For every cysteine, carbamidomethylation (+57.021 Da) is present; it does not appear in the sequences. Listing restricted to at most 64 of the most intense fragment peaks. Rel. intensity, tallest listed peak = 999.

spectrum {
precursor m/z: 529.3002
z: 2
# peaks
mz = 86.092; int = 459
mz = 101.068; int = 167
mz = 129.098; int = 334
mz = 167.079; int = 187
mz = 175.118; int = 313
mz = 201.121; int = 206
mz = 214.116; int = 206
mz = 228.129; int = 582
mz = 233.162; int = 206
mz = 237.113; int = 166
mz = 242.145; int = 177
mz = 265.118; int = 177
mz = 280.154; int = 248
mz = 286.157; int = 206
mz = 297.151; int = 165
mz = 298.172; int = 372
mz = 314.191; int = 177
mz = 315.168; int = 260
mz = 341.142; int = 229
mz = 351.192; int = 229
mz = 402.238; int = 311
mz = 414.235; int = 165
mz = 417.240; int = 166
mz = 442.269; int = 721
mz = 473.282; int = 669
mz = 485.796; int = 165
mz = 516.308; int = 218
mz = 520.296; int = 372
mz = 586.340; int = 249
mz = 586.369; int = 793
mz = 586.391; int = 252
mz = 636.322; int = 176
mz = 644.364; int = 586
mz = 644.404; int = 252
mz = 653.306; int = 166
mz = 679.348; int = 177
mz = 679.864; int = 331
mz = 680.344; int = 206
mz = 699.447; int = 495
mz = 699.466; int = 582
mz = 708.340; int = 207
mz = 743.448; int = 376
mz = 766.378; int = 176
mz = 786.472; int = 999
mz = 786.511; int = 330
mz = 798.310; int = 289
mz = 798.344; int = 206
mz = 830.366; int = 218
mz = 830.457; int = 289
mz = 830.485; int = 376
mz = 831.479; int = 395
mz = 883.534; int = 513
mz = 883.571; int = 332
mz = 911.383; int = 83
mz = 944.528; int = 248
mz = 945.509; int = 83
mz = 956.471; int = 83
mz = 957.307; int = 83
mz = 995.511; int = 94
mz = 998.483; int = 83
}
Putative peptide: LNSVQVLER
Estimated confidence: confident
Runners-up: -
Elemental formula: C45H80N14O15 | Theoretical neutral mass: 1056.5928 Da | Precursor error: -6.5 ppm | Matched intensity: 18% | Cleavages seen: 7 of 8 | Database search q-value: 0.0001 | Order taken from the database: L7-E8
Marked peaks:
y1	175.12
b3-H2O	297.15
b3	315.17
b4	414.24
y3	417.24
y4	516.31
parent-H2O^2+	520.30
y5	644.36
y6	743.45
y7	830.49
y8	944.53
Probably mixed in: SSPSILAVQR (2+, m/z 529.30): y4 473.28, y5 586.37, y6 699.45, y8 883.53

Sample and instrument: Taxonomy: Homo sapiens. Deep one-shot shotgun proteome profiling of a human induced pluripotent stem cell line using a two-meter monolithic silica C18 capillary column without prefractionation. Measurements were done in triplicate to build a customized protein database; there are no experimental groups. Sample details: strain: induced pluripotent stem cell line 606A1, passage 46; material: cell lysate. Protein cleavage by trypsin. MS instrument: TripleTOF 5600.